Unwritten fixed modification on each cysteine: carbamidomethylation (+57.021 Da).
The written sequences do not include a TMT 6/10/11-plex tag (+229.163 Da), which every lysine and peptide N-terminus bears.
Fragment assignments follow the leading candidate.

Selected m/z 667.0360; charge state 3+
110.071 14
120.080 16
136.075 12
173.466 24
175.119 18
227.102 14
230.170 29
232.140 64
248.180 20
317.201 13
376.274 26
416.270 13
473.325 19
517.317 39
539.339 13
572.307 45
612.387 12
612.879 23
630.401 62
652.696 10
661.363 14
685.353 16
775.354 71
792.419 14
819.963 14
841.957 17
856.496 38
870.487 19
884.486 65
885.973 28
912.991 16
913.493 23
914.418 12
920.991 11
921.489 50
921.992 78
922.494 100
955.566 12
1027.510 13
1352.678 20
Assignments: 175.119 (y1) | 227.102 (int(PE)) | 230.170 (intact tag) | 232.140 (y2) | 317.201 (b1) | 416.270 (b2) | 517.317 (b3) | 572.307 (y9 2+) | 612.387 (b4-H2O) | 612.879 (b9 2+) | 630.401 (b4) | 661.363 (parent-NH3 3+) | 685.353 (y11 2+) | 775.354 (y6) | 792.419 (y13 2+) | 819.963 (b12 2+) | 841.957 (y14 2+) | 856.496 (b6) | 884.486 (b13 2+) | 912.991 (b14 2+) | 913.493 (b14 2+ M+1) | 955.566 (b7) | 1027.510 (y8-NH3) | 1352.678 (y11-NH3)
Putative IDs:
  SVTIPEVLRPWMEGR: 99%
PTMs: only the fixed ones
Precursor mass error: -3.1 ppm
Bonds covered: 10 of 14
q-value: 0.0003
Source protein: serine--tRNA ligase (CTHT_0007410, G0RYP4)
Location: 513-527
Taxon: Chaetomium thermophilum
Order not shown by the fragments: P5-E6, L8-R9, P10-M12

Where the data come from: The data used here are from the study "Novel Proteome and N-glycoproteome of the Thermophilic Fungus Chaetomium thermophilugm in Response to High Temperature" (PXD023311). Origin (species): Thermochaetoides thermophila. The peptides come from proteins digested with trypsin. The fragmentation method was HCD, and the measurements were made on Q Exactive Plus.